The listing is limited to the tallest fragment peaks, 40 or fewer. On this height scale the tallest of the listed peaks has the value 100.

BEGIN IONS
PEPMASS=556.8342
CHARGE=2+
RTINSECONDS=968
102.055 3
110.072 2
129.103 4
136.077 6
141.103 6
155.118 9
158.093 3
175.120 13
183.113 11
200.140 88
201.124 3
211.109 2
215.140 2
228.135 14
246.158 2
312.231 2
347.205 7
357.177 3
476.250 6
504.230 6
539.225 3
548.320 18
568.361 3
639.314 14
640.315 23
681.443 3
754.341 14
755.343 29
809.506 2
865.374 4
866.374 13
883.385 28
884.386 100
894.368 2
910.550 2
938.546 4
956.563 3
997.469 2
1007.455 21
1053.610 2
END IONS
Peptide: RANLLLQER
Estimated confidence: highly likely, 90%
Calculated monoisotopic mass: 1111.6462 Da
Precursor mass error: +6.9 ppm
Explained intensity: 11%
Organism: Nitratidesulfovibrio vulgaris
Residues the ladder does not order: A2-L5
Labelled peaks:
y1: 175.120
y8: 956.563
b5: 568.361
b6: 681.443
b7: 809.506
b8: 938.546
y1-NH3: 158.093
a8: 910.550
prec-NH3++: 548.320
immonium E: 102.055
Probable second peptide in the scan: NIEDYETAR/2 at m/z 555.76, with b2 228.135, y2 246.158, y3 347.205, b3 357.177, y4 476.250, y5 639.314, y6 754.341, y7 883.385

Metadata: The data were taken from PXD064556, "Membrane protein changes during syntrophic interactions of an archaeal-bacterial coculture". Species listed for the study: Nitratidesulfovibrio vulgaris str. Hildenborough and Methanococcus maripaludis S2. Recorded for this sample: material: whole cells; medium: CCMA medium, anaerobic, 37 °C; time: stationary phase. The protease used was trypsin. Spectra from Orbitrap Exploris 480, fragmentation method HCD.